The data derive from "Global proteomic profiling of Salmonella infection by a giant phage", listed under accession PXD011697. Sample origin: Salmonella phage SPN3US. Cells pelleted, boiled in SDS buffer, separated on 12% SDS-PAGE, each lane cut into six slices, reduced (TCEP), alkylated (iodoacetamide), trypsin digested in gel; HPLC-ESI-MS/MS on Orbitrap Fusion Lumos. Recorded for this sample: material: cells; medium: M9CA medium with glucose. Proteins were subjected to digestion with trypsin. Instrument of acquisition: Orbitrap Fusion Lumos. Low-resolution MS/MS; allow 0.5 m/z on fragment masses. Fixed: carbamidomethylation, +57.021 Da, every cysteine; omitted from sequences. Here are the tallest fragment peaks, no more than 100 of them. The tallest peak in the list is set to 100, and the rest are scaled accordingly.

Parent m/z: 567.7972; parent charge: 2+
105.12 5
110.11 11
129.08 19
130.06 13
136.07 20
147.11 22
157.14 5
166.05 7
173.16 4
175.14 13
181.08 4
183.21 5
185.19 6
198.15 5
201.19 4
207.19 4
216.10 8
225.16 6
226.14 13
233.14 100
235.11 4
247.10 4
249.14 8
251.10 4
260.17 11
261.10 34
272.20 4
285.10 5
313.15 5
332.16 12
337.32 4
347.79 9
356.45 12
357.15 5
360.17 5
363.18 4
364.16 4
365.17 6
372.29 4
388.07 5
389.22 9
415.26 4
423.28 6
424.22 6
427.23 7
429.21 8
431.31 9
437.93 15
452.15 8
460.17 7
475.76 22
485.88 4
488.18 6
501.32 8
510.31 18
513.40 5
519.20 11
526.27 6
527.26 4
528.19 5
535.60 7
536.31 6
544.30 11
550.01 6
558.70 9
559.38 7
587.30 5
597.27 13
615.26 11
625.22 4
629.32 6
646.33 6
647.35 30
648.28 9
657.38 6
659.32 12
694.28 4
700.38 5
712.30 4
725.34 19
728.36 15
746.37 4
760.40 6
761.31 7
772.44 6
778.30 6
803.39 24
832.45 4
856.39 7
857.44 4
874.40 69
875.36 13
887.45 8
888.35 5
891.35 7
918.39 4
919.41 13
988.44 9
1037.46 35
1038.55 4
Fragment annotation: y1 +K at 147.11, y2 +L at 260.17, y3 +Y at 423.28, y4 +S at 510.31, y5 +H at 647.35, y6 +V at 746.37, y7 +G at 803.39, y8 +A at 874.40, y8^2+ at 437.93, y9 +Y at 1037.46, y9^2+ at 519.20, b2 +PY at 261.10, b3 +A at 332.16, b4 +G at 389.22, b5 +V at 488.18, b6 +H at 625.22, b7 +S at 712.30, b9 +YL at 988.44, y1-18 at 129.08, y5-18 at 629.32, y6-18 at 728.36, y8-18 at 856.39, b7-18 at 694.28, a2 at 233.14, a6 at 597.27, p-18^2+ at 558.70, imm(H) at 110.11, imm(Y) at 136.07, y5 iso1 at 648.28, y9 iso1 at 1038.55
Proposed peptides:
  PYAGVHSYLK | very likely
Modified residues: none
Chemical formula: C54H79N13O14
Precursor error: -6.2 ppm
Bond coverage: 9 of 9
Observed mass: 1133.580 Da
Stretches of unproven order: none